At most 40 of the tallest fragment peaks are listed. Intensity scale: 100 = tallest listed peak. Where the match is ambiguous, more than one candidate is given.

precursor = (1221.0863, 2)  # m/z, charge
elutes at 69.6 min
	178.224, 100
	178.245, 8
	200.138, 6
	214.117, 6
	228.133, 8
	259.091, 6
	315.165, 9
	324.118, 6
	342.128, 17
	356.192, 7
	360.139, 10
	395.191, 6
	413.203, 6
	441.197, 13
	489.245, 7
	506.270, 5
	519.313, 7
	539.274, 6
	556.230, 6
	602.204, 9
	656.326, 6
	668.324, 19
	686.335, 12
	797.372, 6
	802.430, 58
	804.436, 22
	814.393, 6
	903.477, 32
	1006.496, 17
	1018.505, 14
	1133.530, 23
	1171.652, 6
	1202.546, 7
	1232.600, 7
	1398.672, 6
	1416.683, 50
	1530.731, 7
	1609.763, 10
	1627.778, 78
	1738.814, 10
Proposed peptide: EETVNLQPNPSVDDTPGESSVVK
P(correct): 99%
Mods: none; Elemental formula: C102H165N27O42; Calculated monoisotopic mass: 2440.1605 Da; Intensity explained: 67%; Bond coverage: 12 of 22; Precursor neutral mass: 2440.158 Da; Order not shown by the fragments: V4-L6, P10-S11, P16-E18, S19-K23
Marked peaks:
m/z 519.313: y5
m/z 802.430: y8
m/z 903.477: y9
m/z 1018.505: y10
m/z 1133.530: y11
m/z 1232.600: y12
m/z 1416.683: y14
m/z 1530.731: y15
m/z 1627.778: y16
m/z 259.091: b2
m/z 360.139: b3
m/z 686.335: b6
m/z 814.393: b7
m/z 1398.672: y14-18
m/z 1609.763: y16-18
m/z 1738.814: y17-17
m/z 342.128: b3-18
m/z 441.197: b4-18
m/z 556.230: b5-17
m/z 668.324: b6-18
m/z 797.372: b7-17
m/z 200.138: int NL-28
m/z 214.117: int VN
m/z 228.133: int NL
m/z 315.165: int TVN
m/z 356.192: int NLQ

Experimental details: Source species: Arabidopsis thaliana. Sample conditions: strain: Col-0; method: IP-MS, 140 min gradient, Orbitrap. Protease used: trypsin. How were the ions fragmented? By HCD.